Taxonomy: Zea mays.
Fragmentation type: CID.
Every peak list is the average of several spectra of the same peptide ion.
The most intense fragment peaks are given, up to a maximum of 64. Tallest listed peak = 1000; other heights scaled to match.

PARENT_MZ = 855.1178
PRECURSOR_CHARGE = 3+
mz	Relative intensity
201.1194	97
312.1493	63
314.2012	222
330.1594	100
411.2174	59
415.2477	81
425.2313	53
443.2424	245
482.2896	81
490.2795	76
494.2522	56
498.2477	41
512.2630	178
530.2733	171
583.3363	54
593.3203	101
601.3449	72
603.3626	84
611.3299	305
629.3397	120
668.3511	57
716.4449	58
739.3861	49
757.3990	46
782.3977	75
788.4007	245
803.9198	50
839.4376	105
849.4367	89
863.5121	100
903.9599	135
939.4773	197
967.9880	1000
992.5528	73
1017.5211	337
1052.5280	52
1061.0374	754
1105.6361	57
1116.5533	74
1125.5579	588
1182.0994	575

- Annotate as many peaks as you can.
  y4	490.2795
y5 +L	603.3626
y6 +L	716.4449
y7 +F	863.5121
y8 +E	992.5528
y9 +L	1105.6361
y13++	803.9198
y14++ +A	839.4376
y15++ +E	903.9599
y16++ +A	939.4773
y17++ +G	967.9880
y18++ +V	1017.5211
y19++ +S	1061.0374
y20++ +E	1125.5579
y21++ +L	1182.0994
y21+++	788.4007
b2 +SI	201.1194
b3 +L	314.2012
b4 +E	443.2424
b5 +S	530.2733
b6 +V	629.3397
b8 +GA	757.3990
y19-NH3++	1052.5280
y20-H2O++	1116.5533
b4-H2O	425.2313
b5-H2O	512.2630
b6-H2O	611.3299
b7-H2O	668.3511
b8-H2O	739.3861
a4	415.2477
a6	601.3449
precursor-NH3+++	849.4367
int. LES-H2O	312.1493
int. LES	330.1594

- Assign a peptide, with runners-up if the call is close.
  SILESVGAEADEEKLEFLLTELK (0.99)